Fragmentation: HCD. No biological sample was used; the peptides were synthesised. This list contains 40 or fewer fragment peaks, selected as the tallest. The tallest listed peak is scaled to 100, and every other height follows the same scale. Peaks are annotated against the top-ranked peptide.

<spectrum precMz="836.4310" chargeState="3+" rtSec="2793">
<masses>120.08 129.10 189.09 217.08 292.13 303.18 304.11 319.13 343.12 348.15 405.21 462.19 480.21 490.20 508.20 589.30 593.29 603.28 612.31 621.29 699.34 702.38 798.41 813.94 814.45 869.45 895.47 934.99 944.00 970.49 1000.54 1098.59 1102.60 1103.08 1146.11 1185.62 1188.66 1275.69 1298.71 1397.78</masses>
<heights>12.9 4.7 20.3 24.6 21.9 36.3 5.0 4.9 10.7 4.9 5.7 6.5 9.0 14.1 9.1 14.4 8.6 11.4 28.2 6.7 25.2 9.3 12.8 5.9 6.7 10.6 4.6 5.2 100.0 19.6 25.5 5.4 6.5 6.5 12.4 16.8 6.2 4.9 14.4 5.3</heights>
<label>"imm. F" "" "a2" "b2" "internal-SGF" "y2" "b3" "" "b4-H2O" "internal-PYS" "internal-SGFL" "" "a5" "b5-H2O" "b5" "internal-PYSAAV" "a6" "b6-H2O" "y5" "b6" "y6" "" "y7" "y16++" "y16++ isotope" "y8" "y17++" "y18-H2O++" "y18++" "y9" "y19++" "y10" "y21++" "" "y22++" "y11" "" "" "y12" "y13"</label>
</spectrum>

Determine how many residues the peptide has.
The peptide has 24 residues.

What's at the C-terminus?
The residue is arginine (R).

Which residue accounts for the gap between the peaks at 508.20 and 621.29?
The separation is 113.09, consistent with leucine or isoleucine (L/I) at residue mass 113.08.

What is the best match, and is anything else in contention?
SESGFLPYSAAVLSKTAVSPPDQR, 0.99